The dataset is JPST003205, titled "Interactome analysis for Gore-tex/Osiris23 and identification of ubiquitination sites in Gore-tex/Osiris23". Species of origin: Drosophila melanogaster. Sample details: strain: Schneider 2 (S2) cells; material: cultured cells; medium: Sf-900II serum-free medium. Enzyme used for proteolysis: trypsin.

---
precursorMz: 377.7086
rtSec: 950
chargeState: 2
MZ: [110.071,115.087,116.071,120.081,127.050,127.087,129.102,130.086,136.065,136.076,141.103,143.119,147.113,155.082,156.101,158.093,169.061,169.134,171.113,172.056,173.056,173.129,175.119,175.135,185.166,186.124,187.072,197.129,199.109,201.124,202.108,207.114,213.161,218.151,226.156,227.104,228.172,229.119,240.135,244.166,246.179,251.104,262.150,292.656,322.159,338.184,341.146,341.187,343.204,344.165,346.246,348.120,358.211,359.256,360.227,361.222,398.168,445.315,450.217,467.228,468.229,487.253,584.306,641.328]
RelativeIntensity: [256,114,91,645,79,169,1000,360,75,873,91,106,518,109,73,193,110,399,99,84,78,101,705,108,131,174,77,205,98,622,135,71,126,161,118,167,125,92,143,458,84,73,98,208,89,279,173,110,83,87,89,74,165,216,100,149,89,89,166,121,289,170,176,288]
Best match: LGPENPK - 0.99
Modifications: none; Calculated monoisotopic mass: 753.4021 Da; Explained intensity: 32%; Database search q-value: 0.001; Source protein: LD38375p (Dmel\CG7728, Q9VVC9); Residues: 1072-1078; Species: Drosophila melanogaster; Precursor neutral mass: 753.403 Da; Stretches of unproven order: none
Interpreted peaks: y1 +K = 147.113 | y2 +P = 244.166 | y3 +N = 358.211 | y4 +E = 487.253 | y5 +P = 584.306 | y5²⁺ = 292.656 | y6 +G = 641.328 | b2 +LG = 171.113 | y1-H2O = 129.102 | y1-NH3 = 130.086 | y2-H2O = 226.156 | y3-NH3 = 341.187 | a2 = 143.119 | internal-PEN = 341.146 | internal-GPEN = 398.168